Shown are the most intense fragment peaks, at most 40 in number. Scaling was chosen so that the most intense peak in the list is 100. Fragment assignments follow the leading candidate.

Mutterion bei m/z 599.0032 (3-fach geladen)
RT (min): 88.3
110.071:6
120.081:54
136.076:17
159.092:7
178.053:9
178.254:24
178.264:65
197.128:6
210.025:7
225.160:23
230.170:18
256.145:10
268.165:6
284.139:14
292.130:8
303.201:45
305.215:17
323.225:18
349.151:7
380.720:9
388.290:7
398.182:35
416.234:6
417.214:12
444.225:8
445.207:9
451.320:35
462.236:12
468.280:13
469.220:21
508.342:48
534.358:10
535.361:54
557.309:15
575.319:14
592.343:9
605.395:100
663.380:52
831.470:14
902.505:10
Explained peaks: imm(F) (120.081), imm(Y) (136.076), imm(W) (159.092), int PW-CO (256.145), int PW (284.139), b2 (292.130), y3^2 (303.201), intact tag (305.215), b3 (349.151), int PWN (398.182), b4-H2O (444.225), b4-NH3 (445.207), y1 (451.320), b4 (462.236), int PWNA (469.220), y2 (508.342), b5-H2O (557.309), b5 (575.319), y3 (605.395)
Call: QYGIIPWNAFPGK(+304.21)
Assignment confidence: 0.99
Error: +4.9 ppm; Intensity explained: 56%; Cleavages seen: 7 of 12; Protein: Neuronal membrane glycoprotein M6-b (Gpm6b, P35803); Location: 231-243; Protein's organism: Mus musculus; Residues the ladder does not order: Q1-Y2, P6-F10

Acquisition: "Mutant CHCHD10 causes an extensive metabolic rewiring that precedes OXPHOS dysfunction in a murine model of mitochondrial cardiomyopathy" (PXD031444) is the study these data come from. Taxonomy: Mus musculus. The digestion used trypsin. Note that the data were acquired on Orbitrap Fusion Lumos with HCD fragmentation.